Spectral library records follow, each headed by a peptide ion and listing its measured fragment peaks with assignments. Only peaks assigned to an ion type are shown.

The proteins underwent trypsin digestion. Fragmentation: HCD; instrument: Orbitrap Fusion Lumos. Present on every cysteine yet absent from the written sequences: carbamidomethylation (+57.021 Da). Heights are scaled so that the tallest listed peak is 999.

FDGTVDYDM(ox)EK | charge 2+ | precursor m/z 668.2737
104.053 194 imm M
120.081 999 imm F
129.103 627 y1-H2O
130.087 171 y1-NH3
136.076 416 imm Y
147.113 352 y1
235.109 248 a2
263.104 199 b2
701.284 111 y5
752.313 123 y6-CH4SO
816.311 224 y6
915.382 115 y7
Probability correct: 0.99

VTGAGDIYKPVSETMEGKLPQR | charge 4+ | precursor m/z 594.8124
136.076 262 imm Y
159.077 89 int TG
173.129 614 a2
175.119 102 y1
183.113 65 b2-H2O
186.124 65 int GK
201.124 429 b2
240.135 65 b3-H2O
258.146 50 b3
292.166 64 int YK
301.115 87 int GAGD
318.128 215 int SET
349.720 67 y6²⁺
386.205 50 b5
400.231 250 y3
513.316 151 y4
530.286 83 y9²⁺
638.323 70 y11²⁺
664.344 81 y17³⁺
683.355 166 y18³⁺
698.432 204 y6
707.034 121 y19³⁺
726.042 999 y20³⁺
736.384 363 y13²⁺
759.724 726 y21³⁺
800.430 127 y14²⁺
827.474 141 y7
881.962 176 y15²⁺
938.503 58 y16²⁺
Probability correct: 0.99

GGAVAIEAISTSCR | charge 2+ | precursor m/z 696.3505
175.120 442 y1
186.088 356 b3
228.135 287 int GAV
257.162 259 a4
285.157 336 b4
328.199 272 a5
356.194 525 b5
610.264 590 y5
723.348 408 y6
794.385 644 y7
923.428 999 y8
1036.508 545 y9
1107.549 484 y10
Probability correct: 0.99